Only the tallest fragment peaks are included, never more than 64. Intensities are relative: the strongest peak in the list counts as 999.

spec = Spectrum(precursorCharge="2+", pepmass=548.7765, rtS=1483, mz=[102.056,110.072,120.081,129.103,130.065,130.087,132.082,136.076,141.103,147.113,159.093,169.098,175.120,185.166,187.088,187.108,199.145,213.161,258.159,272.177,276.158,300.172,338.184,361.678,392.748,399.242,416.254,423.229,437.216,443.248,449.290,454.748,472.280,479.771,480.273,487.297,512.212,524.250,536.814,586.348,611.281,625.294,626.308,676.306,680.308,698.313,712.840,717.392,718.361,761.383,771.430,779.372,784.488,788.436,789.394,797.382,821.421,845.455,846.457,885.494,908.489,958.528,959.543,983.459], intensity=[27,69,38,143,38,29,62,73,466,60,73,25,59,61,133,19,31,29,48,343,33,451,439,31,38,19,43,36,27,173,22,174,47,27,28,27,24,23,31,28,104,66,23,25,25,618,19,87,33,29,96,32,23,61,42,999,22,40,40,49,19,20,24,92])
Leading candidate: LWVSSADYR
Estimated confidence: 99%
Molecular formula: C50H73N13O15; Calculated mass: 1095.5349 Da; Error: +3.2 ppm; Intensity explained: 55%; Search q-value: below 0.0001; Precursor neutral mass: 1095.538 Da
Annotated peaks: 175.120 = y1, 338.184 = y2, 524.250 = y4, 611.281 = y5, 698.313 = y6, 797.382 = y7, 983.459 = y8, 300.172 = b2, 399.242 = b3, 680.308 = y6-H2O, 779.372 = y7-H2O, 272.177 = a2, 169.098 = int. VS-H2O, 187.108 = int. VS, 136.076 = immonium Y, 159.093 = immonium W

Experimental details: Source species: Desulfofundulus sp. TPOSR. Experimental condition: strain: TPOSR (DSM 110707); genome: GCF_011393055.1; material: cells; treatment: lactate (20 mM) as electron donor; time: mid-exponential phase. Cleaved with trypsin. Mass spectrometer: Orbitrap Exploris 480. Fragmentation method: HCD.